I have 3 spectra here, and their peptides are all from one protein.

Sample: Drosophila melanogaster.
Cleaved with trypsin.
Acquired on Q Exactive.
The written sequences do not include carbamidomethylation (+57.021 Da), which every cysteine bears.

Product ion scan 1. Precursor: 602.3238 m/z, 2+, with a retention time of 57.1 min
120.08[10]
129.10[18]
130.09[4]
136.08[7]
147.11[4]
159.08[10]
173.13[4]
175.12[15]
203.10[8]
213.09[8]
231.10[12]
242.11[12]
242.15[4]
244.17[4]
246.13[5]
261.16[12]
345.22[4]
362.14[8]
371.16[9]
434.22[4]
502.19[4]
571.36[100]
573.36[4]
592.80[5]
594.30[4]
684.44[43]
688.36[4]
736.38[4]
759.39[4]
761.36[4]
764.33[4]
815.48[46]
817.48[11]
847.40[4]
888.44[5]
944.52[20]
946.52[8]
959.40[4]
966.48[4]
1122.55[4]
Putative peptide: SATEMLPVTVR (prob. 99%)
Fragment annotation: b2 = 159.08, y1 = 175.12, int TE-CO = 203.10, int TE-H2O = 213.09, int TE = 231.10, b3-H2O = 242.11, int TEM = 362.14, b4-H2O = 371.16, b5-H2O = 502.19, y5 = 571.36, y6 = 684.44, y7 = 815.48, y8 = 944.52

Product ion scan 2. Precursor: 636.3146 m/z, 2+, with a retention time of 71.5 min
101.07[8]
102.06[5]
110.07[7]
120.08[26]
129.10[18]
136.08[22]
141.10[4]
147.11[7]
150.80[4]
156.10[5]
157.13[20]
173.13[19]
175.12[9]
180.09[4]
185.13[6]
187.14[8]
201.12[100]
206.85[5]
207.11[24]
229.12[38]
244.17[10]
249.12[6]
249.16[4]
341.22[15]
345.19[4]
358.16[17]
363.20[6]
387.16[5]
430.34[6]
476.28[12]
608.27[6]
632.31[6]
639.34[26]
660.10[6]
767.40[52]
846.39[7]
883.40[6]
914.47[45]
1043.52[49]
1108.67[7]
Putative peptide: DIEFQYLTSR (prob. 99%)
Fragment annotation: immonium Q = 101.07, immonium E = 102.06, immonium F = 120.08, immonium Y = 136.08, y1 = 175.12, a2 = 201.12, b2 = 229.12, b3 = 358.16, y3 = 363.20, y4 = 476.28, y5 = 639.34, y6 = 767.40, y7 = 914.47, y8 = 1043.52

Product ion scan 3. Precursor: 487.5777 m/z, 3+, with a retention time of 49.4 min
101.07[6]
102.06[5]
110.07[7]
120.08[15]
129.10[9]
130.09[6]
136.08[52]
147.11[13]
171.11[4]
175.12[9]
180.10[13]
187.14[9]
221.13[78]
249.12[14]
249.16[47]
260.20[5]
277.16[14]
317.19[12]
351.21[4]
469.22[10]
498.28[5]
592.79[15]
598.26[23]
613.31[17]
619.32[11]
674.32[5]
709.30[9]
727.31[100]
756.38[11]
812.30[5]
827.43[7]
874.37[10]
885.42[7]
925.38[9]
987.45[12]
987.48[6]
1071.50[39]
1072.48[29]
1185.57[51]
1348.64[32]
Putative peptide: IYLGEEHCAQIK (prob. 99%)
Fragment annotation: immonium Q = 101.07, immonium E = 102.06, immonium H = 110.07, y1-H2O = 129.10, y1-NH3 = 130.09, immonium Y = 136.08, y1 = 147.11, a2 = 249.16, y2 = 260.20, b2 = 277.16, y10^2 = 592.79, y5 = 619.32, y11^2 = 674.32, y6 = 756.38, y7 = 885.42, y9 = 1071.50
Likely interfering peptide: TFEEMYR (2+), giving y1 = 175.12, b2 = 249.12, y3 = 469.22, y4 = 598.26, y5 = 727.31, y6 = 874.37

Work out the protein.
Uncharacterized protein, isoform B (Dmel\CG15824, Q9VPV1).